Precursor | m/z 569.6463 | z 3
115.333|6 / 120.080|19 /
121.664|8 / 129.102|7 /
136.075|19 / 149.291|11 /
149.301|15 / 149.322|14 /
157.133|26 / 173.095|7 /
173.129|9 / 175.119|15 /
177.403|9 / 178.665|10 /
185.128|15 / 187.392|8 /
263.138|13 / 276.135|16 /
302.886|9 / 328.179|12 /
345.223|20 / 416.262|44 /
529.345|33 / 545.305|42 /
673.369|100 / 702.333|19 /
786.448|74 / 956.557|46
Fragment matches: imm(F) = 120.08, imm(Y) = 136.08, a2 = 157.13, y1 = 175.12, b2 = 185.13, internal GFA = 276.14, y6-H2O^2 = 328.18, y3 = 345.22, y4 = 416.26, y5 = 545.31, y6 = 673.37, y7 = 786.45, y9 = 956.56
Proposed peptide: ALYGFAQGLIQEAGIR
Probability: 0.99
Modifications: none
Molecular formula: C78H123N21O22
Monoisotopic mass: 1705.9152 Da
Mass error: +1.1 ppm
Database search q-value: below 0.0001
Precursor neutral mass: 1705.917 Da

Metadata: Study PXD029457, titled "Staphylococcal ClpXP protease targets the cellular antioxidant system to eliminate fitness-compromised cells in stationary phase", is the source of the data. Sample organism: Staphylococcus aureus. Proteolysis: trypsin. Measured on Orbitrap Fusion Lumos.